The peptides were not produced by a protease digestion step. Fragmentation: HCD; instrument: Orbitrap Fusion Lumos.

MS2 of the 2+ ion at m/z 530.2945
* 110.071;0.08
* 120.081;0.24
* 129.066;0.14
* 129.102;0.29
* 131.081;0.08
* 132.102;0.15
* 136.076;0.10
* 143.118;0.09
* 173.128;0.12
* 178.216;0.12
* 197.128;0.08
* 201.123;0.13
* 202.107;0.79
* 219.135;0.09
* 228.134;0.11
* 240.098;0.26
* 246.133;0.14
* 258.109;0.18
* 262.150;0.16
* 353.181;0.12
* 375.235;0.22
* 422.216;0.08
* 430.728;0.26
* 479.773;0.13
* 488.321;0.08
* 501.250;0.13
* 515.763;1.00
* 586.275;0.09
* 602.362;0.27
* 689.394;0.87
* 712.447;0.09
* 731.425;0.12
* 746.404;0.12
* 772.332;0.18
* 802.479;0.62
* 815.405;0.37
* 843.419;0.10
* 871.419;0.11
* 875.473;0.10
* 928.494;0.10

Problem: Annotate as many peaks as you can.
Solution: y(2) +SR 262.150; y(3) +I 375.235; y(4) +L 488.321; y(5) +N 602.362; y(6) +S 689.394; y(7) +I 802.479; b(2) +EQ 258.109; b(2)-H2O 240.098; b(3)-H2O 353.181

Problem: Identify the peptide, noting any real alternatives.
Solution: EQISNLISR (very high)

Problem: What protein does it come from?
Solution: Kynurenine 3-monooxygenase (KMO, O15229), residues 478 to 486.

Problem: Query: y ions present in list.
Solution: y2, y3, y4, y5, y6 and y7.

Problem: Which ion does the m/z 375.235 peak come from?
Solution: Ion: y(3). m/z: 375.235. Corresponds to the last 3 residues (ISR), charge 1+.

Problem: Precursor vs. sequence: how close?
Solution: The calculated m/z equals 530.2933; accordingly, the error equals +2.3 ppm.